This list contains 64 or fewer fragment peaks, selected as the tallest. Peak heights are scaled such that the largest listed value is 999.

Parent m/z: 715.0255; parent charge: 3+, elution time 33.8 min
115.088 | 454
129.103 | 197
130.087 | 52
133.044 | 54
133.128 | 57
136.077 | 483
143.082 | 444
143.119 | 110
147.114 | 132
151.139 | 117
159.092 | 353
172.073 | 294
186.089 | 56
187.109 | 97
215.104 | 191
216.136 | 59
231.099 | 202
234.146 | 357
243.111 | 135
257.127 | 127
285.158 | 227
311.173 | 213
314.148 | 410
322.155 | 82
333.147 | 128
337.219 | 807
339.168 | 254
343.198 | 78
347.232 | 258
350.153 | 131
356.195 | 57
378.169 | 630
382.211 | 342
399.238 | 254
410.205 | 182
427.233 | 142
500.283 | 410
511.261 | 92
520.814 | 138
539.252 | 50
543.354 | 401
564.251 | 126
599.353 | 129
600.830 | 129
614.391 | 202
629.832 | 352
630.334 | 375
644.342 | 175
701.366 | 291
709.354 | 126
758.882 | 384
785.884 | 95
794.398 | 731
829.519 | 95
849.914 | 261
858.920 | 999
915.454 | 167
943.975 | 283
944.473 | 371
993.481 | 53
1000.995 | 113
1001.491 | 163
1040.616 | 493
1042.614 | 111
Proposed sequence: AANGLEADNSC(+57.02)PNSKAPVLSK - 99%
Modified residues: carbamidomethylation on C11; Mass error: +8.0 ppm; Matched intensity: 62%; Protein match: Leucine zipper protein 1 (LUZP1, Q86V48); Position in protein: 584-604; Protein's organism: Homo sapiens
Marked peaks: 115.088 (a2), 129.103 (y1-H2O), 130.087 (y1-NH3), 133.044 (immonium C(cam)), 143.082 (b2), 147.114 (y1), 172.073 (NG internal), 186.089 (AN internal), 216.136 (y2-H2O), 234.146 (y2), 243.111 (ANG internal), 257.127 (b3), 285.158 (NGL internal), 314.148 (b4), 347.232 (y3), 356.195 (ANGL internal), 399.238 (a5), 410.205 (b5-NH3), 427.233 (b5), 520.814 (y10 2+), 539.252 (b6-NH3), 543.354 (y5), 600.830 (y11 2+), 614.391 (y6), 644.342 (y12 2+), 701.366 (y13 2+), 709.354 (precursor-NH3 3+), 758.882 (y14 2+), 785.884 (y15-NH3 2+), 794.398 (y15 2+), 829.519 (y8), 849.914 (y16-H2O 2+), 858.920 (y16 2+), 915.454 (y17 2+), 943.975 (y18 2+), 944.473 (y18 2+ M+1), 1000.995 (y19 2+), 1001.491 (y19 2+ M+1), 1040.616 (y10)

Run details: The sample was sourced from Homo sapiens. Experimental condition: extract: whole proteome; method: triplex SILAC (light/medium/heavy), basic reversed-phase fractionation, Q Exactive; silac mix: light DMSO, medium lenalidomide 1 uM, heavy lenalidomide 10 uM; fraction: 16. Digestion enzyme: trypsin. MS2 fragmentation method: HCD.